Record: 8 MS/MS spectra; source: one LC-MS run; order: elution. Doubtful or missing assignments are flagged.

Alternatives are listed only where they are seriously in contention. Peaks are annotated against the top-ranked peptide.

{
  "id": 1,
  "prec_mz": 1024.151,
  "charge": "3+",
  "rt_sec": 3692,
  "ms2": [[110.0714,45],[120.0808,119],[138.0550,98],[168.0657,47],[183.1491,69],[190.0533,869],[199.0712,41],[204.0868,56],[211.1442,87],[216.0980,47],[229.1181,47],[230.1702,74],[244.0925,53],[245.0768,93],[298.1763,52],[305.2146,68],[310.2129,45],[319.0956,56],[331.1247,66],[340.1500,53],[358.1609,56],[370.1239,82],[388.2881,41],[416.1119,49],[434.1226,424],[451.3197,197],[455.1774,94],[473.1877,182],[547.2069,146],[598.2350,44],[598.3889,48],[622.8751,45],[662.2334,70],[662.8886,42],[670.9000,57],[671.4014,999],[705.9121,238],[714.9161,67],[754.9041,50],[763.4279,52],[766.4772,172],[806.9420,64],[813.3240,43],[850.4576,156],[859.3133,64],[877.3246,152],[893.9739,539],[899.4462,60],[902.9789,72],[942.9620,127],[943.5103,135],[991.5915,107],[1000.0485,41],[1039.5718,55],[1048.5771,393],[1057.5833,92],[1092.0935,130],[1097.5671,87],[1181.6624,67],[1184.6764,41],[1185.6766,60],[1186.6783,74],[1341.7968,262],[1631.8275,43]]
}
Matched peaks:
451.3197 → y1
598.3889 → y2
766.4772 → y4
991.5915 → y6
622.8751 → y8++
1341.7968 → y9
671.4014 → y9++
754.9041 → y10++
899.4462 → y13++
942.9620 → y14++
1097.5671 → y17++
190.0533 → b1
319.0956 → b2
434.1226 → b3
547.2069 → b4
662.2334 → b5
877.3246 → b7
662.8886 → y9-NH3++
705.9121 → y10-H3PO4++
763.4279 → y11-H3PO4++
806.9420 → y12-H3PO4++
850.4576 → y13-H3PO4++
893.9739 → y14-H3PO4++
943.5103 → y15-H3PO4++
1000.0485 → y16-H3PO4++
1048.5771 → y17-H3PO4++
1092.0935 → y18-H3PO4++
370.1239 → b3-CH4SO
416.1119 → b3-H2O
598.2350 → b5-CH4SO
813.3240 → b7-CH4SO
859.3133 → b7-H2O
183.1491 → int(PL-CO)
211.1442 → int(PL)
216.0980 → int(QS)
229.1181 → int(DL)
244.0925 → int(DQ)
245.0768 → int(ED)
298.1763 → int(SPL)
310.2129 → int(PLV)
331.1247 → int(DQS)
340.1500 → int(EDL-H2O)
358.1609 → int(EDL)
473.1877 → int(EDLD)
120.0808 → immonium F
305.2146 → intact tag
Possible sequences: {"[+42.0106]-M[+15.9949]EDLDQSPLVSSSDS[+79.9663]PPRPQPAFK[+304.2071]": "99%"}

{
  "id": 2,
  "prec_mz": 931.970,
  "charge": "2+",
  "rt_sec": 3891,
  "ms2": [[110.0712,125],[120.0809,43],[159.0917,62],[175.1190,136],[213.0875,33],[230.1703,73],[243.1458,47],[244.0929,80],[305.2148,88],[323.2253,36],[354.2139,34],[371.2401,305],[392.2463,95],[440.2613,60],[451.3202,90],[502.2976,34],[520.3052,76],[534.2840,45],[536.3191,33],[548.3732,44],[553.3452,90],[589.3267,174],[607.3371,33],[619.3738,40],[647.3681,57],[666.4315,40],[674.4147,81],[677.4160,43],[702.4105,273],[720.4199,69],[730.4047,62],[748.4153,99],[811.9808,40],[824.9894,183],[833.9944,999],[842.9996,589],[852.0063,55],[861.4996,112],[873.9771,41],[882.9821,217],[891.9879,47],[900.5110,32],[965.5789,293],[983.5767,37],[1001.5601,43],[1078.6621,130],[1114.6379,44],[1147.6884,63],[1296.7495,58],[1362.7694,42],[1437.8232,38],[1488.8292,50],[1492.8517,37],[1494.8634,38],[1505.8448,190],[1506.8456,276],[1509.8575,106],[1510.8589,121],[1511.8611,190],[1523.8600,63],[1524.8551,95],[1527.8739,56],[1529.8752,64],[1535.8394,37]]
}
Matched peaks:
175.1190 → y1
371.2401 → y3
392.2463 → b1
520.3052 → b2
354.2139 → y3-NH3
440.2613 → y4-H3PO4
553.3452 → y5-H3PO4
666.4315 → y6-H3PO4
965.5789 → y9-H3PO4
1078.6621 → y10-H3PO4
502.2976 → b2-H2O
589.3267 → b3-H3PO4
702.4105 → b4-H3PO4
900.5110 → b6-H3PO4
1001.5601 → b7-H3PO4
1114.6379 → b8-H3PO4
882.9821 → precursor-H3PO4++
305.2148 → intact tag
Possible sequences: {"[+304.2071]-SQS[+79.9663]LPTTLLS[+79.9663]PVR": "90%"}

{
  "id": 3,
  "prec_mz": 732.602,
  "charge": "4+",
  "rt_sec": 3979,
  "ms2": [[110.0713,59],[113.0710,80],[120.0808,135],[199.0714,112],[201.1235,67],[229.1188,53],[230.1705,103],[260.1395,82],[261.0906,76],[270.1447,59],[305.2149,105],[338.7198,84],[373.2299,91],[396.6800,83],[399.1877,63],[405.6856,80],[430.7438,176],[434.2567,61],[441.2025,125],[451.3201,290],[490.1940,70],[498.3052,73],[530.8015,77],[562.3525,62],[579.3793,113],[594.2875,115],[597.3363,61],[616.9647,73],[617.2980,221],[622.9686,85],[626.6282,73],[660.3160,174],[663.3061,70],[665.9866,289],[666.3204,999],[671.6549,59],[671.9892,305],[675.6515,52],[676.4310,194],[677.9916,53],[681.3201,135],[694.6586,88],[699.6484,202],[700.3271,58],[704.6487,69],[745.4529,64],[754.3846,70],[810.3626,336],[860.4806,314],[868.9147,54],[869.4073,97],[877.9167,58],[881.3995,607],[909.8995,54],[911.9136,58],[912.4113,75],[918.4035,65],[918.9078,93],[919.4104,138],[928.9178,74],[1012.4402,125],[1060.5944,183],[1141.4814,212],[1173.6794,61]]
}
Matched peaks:
451.3201 → y1
579.3793 → y2
676.4310 → y3
338.7198 → y3++
434.2567 → b1
594.2875 → b2
681.3201 → b3
810.3626 → b4
881.3995 → b5
1012.4402 → b6
1141.4814 → b7
562.3525 → y2-NH3
745.4529 → y4-H3PO4
373.2299 → y4-H3PO4++
860.4806 → y5-H3PO4
430.7438 → y5-H3PO4++
1060.5944 → y7-H3PO4
530.8015 → y7-H3PO4++
1173.6794 → y8-H3PO4
663.3061 → b3-H2O
305.2149 → intact tag
Possible sequences: {"[+304.2071]-EC[+57.0215]SEAMEVETSVISIDS[+79.9663]PQK[+304.2071]": "99%"}

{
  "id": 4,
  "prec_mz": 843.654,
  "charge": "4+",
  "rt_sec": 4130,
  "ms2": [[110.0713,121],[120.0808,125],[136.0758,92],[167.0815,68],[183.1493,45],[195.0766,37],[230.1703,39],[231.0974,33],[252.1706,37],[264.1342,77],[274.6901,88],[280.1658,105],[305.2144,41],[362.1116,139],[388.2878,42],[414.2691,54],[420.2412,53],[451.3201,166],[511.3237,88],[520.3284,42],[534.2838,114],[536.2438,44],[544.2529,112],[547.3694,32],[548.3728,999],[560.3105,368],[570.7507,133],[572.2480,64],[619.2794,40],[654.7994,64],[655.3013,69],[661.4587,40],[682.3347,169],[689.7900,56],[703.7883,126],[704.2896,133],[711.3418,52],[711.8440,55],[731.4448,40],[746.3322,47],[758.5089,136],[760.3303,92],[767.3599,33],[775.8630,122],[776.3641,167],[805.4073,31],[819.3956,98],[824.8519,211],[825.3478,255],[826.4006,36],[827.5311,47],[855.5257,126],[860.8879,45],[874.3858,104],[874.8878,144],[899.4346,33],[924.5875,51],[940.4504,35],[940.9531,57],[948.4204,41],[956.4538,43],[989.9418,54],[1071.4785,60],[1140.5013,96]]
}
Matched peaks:
451.3201 → y1
548.3728 → y2
274.6901 → y2++
661.4587 → y3
758.5089 → y4
560.3105 → y7++
420.2412 → b1
682.3347 → b3
819.3956 → b4
956.4538 → b5
1071.4785 → b6
536.2438 → b6++
703.7883 → b9++
760.3303 → b10++
824.8519 → b11++
874.3858 → b12++
827.5311 → y5-H3PO4
414.2691 → y5-H3PO4++
924.5875 → y6-H3PO4
511.3237 → y7-H3PO4++
1140.5013 → b7-H3PO4
570.7507 → b7-H3PO4++
619.2794 → b8-H3PO4++
654.7994 → b9-H3PO4++
711.3418 → b10-H3PO4++
775.8630 → b11-H3PO4++
231.0974 → int(TE)
362.1116 → int(PPS[+79.9663])
572.2480 → int(PPS[+79.9663]PL)
110.0713 → immonium H
120.0808 → immonium F
305.2144 → intact tag
655.3013 → b9-H3PO4++ iso1
704.2896 → b9++ iso1
711.8440 → b10-H3PO4++ iso1
776.3641 → b11-H3PO4++ iso1
825.3478 → b11++ iso1
874.8878 → b12++ iso1
Possible sequences: {"[+304.2071]-DFDHHDS[+79.9663]PALEVFTEQPPS[+79.9663]PLPK[+304.2071]": "99%"}

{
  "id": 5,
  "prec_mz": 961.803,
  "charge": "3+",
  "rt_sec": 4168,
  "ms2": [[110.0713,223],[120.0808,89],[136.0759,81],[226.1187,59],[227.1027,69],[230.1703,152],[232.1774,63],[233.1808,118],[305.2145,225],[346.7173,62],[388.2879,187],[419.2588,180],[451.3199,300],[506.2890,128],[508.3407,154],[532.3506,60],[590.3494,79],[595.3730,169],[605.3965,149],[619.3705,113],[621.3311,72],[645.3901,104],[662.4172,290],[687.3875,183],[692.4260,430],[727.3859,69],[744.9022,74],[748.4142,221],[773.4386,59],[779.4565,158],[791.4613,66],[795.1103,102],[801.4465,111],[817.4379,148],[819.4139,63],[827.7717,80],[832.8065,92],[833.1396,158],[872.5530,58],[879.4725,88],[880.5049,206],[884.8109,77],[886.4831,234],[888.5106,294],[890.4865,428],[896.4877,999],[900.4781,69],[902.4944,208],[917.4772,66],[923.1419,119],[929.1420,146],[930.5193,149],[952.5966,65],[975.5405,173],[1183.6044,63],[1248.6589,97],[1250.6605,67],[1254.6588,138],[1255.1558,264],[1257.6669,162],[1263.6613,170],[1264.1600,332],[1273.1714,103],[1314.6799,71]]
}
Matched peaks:
451.3199 → y1
508.3407 → y2
605.3965 → y3
662.4172 → y4
791.4613 → y5
888.5106 → y6
975.5405 → y7
687.3875 → y10++
744.9022 → y11++
801.4465 → y12++
419.2588 → b1
506.2890 → b2
619.3705 → b3
748.4142 → b4
645.3901 → y4-NH3
773.4386 → y5-H2O
879.4725 → y14-H3PO4++
817.4379 → b5-H3PO4
930.5193 → b6-H3PO4
929.1420 → precursor-H3PO4+++
305.2145 → intact tag
Possible sequences: {"[+304.2071]-NSLES[+79.9663]ISS[+79.9663]IDRELSPEGPGK[+304.2071]": "60%", "[+304.2071]-NSLES[+79.9663]IS[+79.9663]SIDRELSPEGPGK[+304.2071]": "35%"}
The fragments leave the site open.

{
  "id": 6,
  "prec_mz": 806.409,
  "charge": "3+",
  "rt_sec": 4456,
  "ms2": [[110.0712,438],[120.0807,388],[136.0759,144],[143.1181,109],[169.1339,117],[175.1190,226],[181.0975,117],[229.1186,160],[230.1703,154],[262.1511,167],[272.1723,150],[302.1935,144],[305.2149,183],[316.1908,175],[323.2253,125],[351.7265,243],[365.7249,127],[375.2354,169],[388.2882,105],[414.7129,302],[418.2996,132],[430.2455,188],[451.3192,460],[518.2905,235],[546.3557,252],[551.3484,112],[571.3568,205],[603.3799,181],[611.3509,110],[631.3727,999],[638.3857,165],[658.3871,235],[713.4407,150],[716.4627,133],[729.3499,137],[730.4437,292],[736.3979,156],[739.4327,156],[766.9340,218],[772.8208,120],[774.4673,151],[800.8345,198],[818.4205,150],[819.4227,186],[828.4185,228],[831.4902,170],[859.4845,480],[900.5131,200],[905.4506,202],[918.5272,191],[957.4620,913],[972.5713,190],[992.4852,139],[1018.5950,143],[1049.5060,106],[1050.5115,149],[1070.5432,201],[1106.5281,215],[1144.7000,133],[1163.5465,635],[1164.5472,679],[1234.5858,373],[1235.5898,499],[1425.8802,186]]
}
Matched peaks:
175.1190 → y1
262.1511 → y2
375.2354 → y3
571.3568 → y5
658.3871 → y6
818.4205 → y7
905.4506 → y8
992.4852 → y9
1049.5060 → y10
1106.5281 → y11
1163.5465 → y12
1234.5858 → y13
729.3499 → b4
828.4185 → b5
957.4620 → b6
1070.5432 → b7
518.2905 → b3-H3PO4
631.3727 → b4-H3PO4
730.4437 → b5-H3PO4
859.4845 → b6-H3PO4
972.5713 → b7-H3PO4
229.1186 → int(VE)
305.2149 → intact tag
1164.5472 → y12 iso1
1235.5898 → y13 iso1
Possible sequences: {"[+304.2071]-SGS[+79.9663]IVELIAGGGSSC[+57.0215]SPVLSR": "70%", "[+304.2071]-S[+79.9663]GSIVELIAGGGSSC[+57.0215]SPVLSR": "30%"}
The fragments leave the site open.

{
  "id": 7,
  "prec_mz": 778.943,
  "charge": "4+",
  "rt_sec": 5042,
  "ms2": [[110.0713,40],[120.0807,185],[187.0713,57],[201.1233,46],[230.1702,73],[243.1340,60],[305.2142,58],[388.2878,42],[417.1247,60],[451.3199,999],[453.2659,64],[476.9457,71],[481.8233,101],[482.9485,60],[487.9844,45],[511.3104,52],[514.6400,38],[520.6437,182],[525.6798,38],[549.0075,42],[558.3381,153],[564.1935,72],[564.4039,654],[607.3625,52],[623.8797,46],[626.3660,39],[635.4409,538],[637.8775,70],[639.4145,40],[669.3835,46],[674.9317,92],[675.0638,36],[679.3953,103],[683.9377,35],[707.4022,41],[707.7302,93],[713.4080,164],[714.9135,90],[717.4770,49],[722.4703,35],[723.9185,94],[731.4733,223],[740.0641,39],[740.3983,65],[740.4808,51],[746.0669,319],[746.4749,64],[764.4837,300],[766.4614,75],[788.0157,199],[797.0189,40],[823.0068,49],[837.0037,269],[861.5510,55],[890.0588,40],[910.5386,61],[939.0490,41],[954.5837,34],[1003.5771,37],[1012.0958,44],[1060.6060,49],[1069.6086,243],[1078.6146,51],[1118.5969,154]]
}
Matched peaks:
451.3199 → y1
564.4039 → y2
635.4409 → y3
764.4837 → y4
1060.6060 → b3
637.8775 → b5++
723.9185 → b7++
482.9485 → b7+++
520.6437 → b8+++
837.0037 → b9++
558.3381 → b9+++
910.5386 → b10++
607.3625 → b10+++
939.0490 → b11++
626.3660 → b11+++
1003.5771 → b12++
669.3835 → b12+++
707.7302 → b13+++
1118.5969 → b14++
746.0669 → b14+++
746.4749 → y4-H2O
481.8233 → b3-H3PO4++
639.4145 → b6-H3PO4++
679.3953 → b6-H2O++
674.9317 → b7-H3PO4++
714.9135 → b7-H2O++
731.4733 → b8-H3PO4++
788.0157 → b9-H3PO4++
861.5510 → b10-H3PO4++
890.0588 → b11-H3PO4++
954.5837 → b12-H3PO4++
1012.0958 → b13-H3PO4++
1069.6086 → b14-H3PO4++
187.0713 → int(GE)
243.1340 → int(LE)
417.1247 → int(GEDD)
120.0807 → immonium F
305.2142 → intact tag
Possible sequences: {"[+304.2071]-RK[+304.2071]S[+79.9663]TITALLFGEDDLEALK[+304.2071]": "95%"}

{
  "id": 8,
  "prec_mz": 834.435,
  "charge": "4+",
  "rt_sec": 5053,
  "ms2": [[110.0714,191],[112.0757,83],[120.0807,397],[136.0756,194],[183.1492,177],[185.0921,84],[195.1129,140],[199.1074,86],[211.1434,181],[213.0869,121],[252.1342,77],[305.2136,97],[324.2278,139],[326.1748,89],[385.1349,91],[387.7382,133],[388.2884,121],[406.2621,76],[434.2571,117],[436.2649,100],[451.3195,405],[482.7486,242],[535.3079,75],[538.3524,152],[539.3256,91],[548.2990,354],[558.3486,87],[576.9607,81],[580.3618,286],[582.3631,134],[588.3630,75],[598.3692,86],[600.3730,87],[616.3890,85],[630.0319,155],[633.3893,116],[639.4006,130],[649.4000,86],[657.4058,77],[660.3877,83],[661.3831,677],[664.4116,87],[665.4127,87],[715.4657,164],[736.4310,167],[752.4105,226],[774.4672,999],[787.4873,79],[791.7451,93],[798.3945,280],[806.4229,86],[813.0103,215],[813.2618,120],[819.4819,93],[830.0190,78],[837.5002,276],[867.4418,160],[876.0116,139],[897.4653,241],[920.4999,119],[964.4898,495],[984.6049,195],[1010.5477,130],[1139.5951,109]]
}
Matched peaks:
451.3195 → y1
580.3618 → y2
752.4105 → y4
867.4418 → y5
964.4898 → y6
482.7486 → y6++
434.2571 → b1
548.2990 → b2
661.3831 → b3
774.4672 → b4
984.6049 → b6
406.2621 → a1
633.3893 → a3
183.1492 → int(IP-CO)
185.0921 → int(PD-CO)
199.1074 → int(TP)
211.1434 → int(IP)
213.0869 → int(PD)
324.2278 → int(IIP)
385.1349 → int(PDGD)
120.0807 → immonium F
305.2136 → intact tag
Possible sequences: {"[+304.2071]-ENIIPLLVTS[+79.9663]NSDQFLTTPDGDEK[+304.2071]": "25%", "[+304.2071]-ENIIPLLVTSNS[+79.9663]DQFLTTPDGDEK[+304.2071]": "25%", "[+304.2071]-ENIIPLLVTSNSDQFLTT[+79.9663]PDGDEK[+304.2071]": "20%", "[+304.2071]-ENIIPLLVTSNSDQFLT[+79.9663]TPDGDEK[+304.2071]": "10%"}
The fragments leave the site open.

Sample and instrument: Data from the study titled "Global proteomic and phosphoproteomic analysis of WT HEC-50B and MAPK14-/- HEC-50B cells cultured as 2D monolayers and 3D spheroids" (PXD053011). This one is from Homo sapiens. Sample details: strain: HEC-50B; material: cells; time: 12 days culture; extract: phosphopeptides (Fe-NTA enrichment); mixed conditions: wild type and MAPK14 knockout, 2D monolayer and 3D spheroid; fraction: 1. Digestion was done with trypsin. The instrument in this experiment was Orbitrap Exploris 480; ions were fragmented by HCD.